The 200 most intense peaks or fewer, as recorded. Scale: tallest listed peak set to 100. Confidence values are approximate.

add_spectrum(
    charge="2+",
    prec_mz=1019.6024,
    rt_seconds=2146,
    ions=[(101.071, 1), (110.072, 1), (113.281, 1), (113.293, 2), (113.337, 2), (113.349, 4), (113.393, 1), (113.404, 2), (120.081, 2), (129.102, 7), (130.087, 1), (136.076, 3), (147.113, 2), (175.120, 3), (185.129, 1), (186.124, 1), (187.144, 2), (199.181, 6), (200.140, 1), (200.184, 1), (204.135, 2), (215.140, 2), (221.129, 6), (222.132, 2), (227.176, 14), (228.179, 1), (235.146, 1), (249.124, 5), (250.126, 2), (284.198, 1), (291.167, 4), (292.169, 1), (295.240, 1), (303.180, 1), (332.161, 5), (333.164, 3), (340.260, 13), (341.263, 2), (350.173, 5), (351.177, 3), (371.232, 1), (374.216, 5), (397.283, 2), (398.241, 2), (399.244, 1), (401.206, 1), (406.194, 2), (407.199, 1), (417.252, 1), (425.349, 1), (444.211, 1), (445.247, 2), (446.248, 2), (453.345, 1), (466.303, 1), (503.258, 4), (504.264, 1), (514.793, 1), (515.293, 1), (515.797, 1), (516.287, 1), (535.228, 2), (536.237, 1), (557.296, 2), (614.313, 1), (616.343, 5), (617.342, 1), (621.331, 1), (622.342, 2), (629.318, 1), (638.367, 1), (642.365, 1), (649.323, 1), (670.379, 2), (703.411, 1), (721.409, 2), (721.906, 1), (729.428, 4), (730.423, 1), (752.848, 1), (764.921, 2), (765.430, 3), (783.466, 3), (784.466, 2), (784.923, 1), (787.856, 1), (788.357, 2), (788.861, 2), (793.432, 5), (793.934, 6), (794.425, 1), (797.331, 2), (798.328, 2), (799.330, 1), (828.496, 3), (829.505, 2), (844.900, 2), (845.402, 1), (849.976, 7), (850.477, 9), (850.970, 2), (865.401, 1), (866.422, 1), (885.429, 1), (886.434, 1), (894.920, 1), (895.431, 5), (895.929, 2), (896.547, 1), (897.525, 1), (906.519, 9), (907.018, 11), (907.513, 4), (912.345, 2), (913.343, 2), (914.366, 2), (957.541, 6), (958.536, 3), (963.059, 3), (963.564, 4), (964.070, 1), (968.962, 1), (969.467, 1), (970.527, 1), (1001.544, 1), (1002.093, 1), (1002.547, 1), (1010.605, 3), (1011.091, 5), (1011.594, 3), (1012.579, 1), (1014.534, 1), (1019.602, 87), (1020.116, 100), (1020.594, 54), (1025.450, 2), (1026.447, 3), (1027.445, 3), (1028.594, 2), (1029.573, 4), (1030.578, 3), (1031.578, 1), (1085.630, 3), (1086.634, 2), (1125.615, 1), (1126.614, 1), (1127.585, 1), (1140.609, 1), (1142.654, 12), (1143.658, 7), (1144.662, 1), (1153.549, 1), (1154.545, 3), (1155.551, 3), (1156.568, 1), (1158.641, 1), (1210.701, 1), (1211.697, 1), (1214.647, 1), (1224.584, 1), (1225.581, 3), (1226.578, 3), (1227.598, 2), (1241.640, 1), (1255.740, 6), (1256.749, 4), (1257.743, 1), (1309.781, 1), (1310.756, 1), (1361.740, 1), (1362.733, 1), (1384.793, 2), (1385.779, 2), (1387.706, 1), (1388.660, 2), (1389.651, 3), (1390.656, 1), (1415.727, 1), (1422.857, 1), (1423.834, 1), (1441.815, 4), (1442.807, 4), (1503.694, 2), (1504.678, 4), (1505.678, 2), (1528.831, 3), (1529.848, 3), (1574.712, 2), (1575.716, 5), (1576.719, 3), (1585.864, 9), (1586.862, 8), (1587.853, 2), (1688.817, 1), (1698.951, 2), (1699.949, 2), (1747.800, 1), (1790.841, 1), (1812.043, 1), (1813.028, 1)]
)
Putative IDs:
1. ILLLGSGELGKEVIIEAQR - tentative, 50%
2. ILLLGSGEIGKEVIIEAQR - tentative, 50%
I/L variants: identical fragment masses.
Marked peaks, taking the likeliest candidate: 1019.602 prec^2, 227.176 b(2), 340.260 b(3), 1142.654 y(10), 907.018 y(17)^2 M+1, 850.477 y(16)^2 M+1, 1585.864 y(15), 906.519 y(17)^2, 1586.862 y(15) M+1, 849.976 y(16)^2, 1143.658 y(10) M+1, 957.541 y(8), 199.181 a(2), 1255.740 y(11), 793.934 y(15)^2 M+1, 793.432 y(15)^2, 616.343 y(5), 1011.091 prec-NH3^2, 374.216 y(3), 503.258 y(4), 1441.815 y(13), 729.428 y(6), 1256.749 y(11) M+1, 907.513 y(17)^2 M+2, 963.564 y(18)^2 M+1, 1442.807 y(13) M+1, 1528.831 y(14), 828.496 y(7), 175.120 y(1), 783.466 b(8), 765.430 y(14)^2 M+1, 1011.594 prec-NH3^2 M+1, 1010.605 prec-H2O^2, 1085.630 y(9), 1529.848 y(14) M+1, 963.059 y(18)^2, 1698.951 y(16), 1699.949 y(16) M+1, 764.921 y(14)^2, 341.263 b(3) M+1, 397.283 int LLLG, 1587.853 y(15) M+2, 1086.634 y(9) M+1, 784.466 b(8) M+1, 829.505 y(7) M+1, 721.409 y(13)^2, 1384.793 y(12), 1309.781 b(13), 228.179 b(2) M+1, 453.345 b(4), 1210.701 b(12), 284.198 int LLG, 896.547 b(9), 1144.662 y(10) M+2, 1422.857 b(14), 101.071 imm. Q, 617.342 y(5) M+1, 425.349 a(4), 1257.743 y(11) M+2, 186.124 int GK, 964.070 y(18)^2 M+2, 303.180 y(2), 1211.697 b(12) M+1, 200.184 a(2) M+1, 721.906 y(13)^2 M+1, 504.264 y(4) M+1, 1812.043 y(17), 784.923 y(15)-NH3^2, 371.232 int LLGS
Likely also present: TFTIADYAKLDFDEDSGK, 2+, precursor 1018.48. Ions: 147.113 y(1), 204.135 y(2), 249.124 b(2), 291.167 y(3), 350.173 b(3), 406.194 y(4), 649.323 b(6), 797.331 y(7), 1025.450 y(9), 1224.584 y(11)

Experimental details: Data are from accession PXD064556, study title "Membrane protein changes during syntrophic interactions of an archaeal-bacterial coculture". Species in the dataset: Nitratidesulfovibrio vulgaris str. Hildenborough and Methanococcus maripaludis S2. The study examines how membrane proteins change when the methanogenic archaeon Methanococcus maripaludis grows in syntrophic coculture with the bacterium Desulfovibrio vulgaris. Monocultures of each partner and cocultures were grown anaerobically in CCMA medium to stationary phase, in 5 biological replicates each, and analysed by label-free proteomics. Recorded for this sample: treatment: monoculture; material: whole cells; medium: CCMA medium, anaerobic, 37 °C; time: stationary phase. Protease used: trypsin. Note that the data were acquired on Orbitrap Exploris 480 with HCD fragmentation.